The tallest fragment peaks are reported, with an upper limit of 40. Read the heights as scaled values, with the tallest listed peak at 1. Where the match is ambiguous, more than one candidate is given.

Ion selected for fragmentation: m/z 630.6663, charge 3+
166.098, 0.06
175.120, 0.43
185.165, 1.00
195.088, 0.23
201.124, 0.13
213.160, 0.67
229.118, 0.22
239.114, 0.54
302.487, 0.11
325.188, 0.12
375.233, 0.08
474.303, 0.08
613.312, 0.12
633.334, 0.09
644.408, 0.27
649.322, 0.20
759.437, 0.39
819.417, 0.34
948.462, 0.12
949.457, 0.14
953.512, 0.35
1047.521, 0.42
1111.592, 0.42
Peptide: HTVEALQSAGHDAVVLSR
ID confidence: high
Other candidates: none
Share of listed intensity explained: 75%; Cleavages seen: 8 of 17; Observed mass: 1888.977 Da; Order taken from the database: H1-T2, V3-Q7, S8-A9, G10-H11, A13-V14, L16-S17
Annotation:
166.098, 0.06 <unknown>
175.120, 0.43 <y1>
185.165, 1.00 <int VL-28>
195.088, 0.23 <int GH>
201.124, 0.13 <int TV>
213.160, 0.67 <int VL>
229.118, 0.22 <int VE>
239.114, 0.54 <b2>
302.487, 0.11 <unknown>
325.188, 0.12 <unknown>
375.233, 0.08 <y3>
474.303, 0.08 <y4>
613.312, 0.12 <unknown>
633.334, 0.09 <b6-18>
644.408, 0.27 <y6>
649.322, 0.20 <unknown>
759.437, 0.39 <y7>
819.417, 0.34 <unknown>
948.462, 0.12 <unknown>
949.457, 0.14 <unknown>
953.512, 0.35 <y9>
1047.521, 0.42 <unknown>
1111.592, 0.42 <y11>

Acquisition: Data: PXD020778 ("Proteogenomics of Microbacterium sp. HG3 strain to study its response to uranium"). Origin (species): Microbacterium sp. Experimental condition: strain: HG3. Protease used: trypsin. Note that the instrument was Q Exactive HF.